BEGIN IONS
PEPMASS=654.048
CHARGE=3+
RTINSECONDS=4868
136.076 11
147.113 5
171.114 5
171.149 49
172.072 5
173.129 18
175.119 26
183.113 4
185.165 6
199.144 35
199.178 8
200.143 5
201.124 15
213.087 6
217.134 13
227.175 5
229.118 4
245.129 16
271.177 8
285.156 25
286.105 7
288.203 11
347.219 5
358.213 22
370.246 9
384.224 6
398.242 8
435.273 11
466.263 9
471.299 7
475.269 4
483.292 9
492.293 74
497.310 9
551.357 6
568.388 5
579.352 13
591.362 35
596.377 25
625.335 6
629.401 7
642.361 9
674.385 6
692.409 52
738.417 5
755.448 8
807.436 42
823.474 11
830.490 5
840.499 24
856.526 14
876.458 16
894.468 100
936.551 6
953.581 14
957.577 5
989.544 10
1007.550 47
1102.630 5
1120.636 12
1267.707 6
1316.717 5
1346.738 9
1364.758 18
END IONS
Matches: {"VVLGNLPFLLSDTVGFIR": "50%", "VVIGNLPFLLSDTVGFIR": "50%"}
These differ only by I and L, which have the same mass.
Neutral mass: 1959.122 Da
Assignments (best match):
* 171.114 = int LG
* 171.149 = a2
* 172.072 = int GN
* 173.129 = int LS-CO
* 175.119 = y1
* 183.113 = int LS-H2O
* 199.144 = b2
* 201.124 = int LS
* 217.134 = int PF-CO
* 227.175 = int LL
* 245.129 = int PF
* 271.177 = y2-NH3
* 285.156 = int LGN
* 288.203 = y2
* 358.213 = int LPF
* 384.224 = int VLGN
* 398.242 = int LGNL
* 435.273 = y3
* 466.263 = b5-NH3
* 471.299 = int LPFL
* 475.269 = y4-NH3
* 483.292 = b5
* 492.293 = y4
* 579.352 = b6-NH3
* 591.362 = y5
* 596.377 = b6
* 692.409 = y6
* 807.436 = y7
* 823.474 = b8-NH3
* 840.499 = b8
* 876.458 = y8-H2O
* 894.468 = y8
* 936.551 = b9-NH3
* 953.581 = b9
* 989.544 = y9-H2O
* 1007.550 = y9
* 1102.630 = y10-H2O
* 1120.636 = y10
* 1267.707 = y11
* 1346.738 = y12-H2O
* 1364.758 = y12

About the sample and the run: Species: Maribacter sp. MAR_2009_72. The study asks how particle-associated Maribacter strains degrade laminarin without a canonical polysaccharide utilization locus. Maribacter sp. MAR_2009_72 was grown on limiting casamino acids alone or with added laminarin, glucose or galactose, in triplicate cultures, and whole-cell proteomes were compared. The sample: strain: MAR_2009_72 (DSM 29384); material: cells; medium: HaHa_100V with 0.3 g/L casamino acids; treatment: galactose; dose: 2 g/L; time: harvest at OD600 0.25. Peptides were generated by digestion with trypsin. Acquisition: HCD on Q Exactive HF.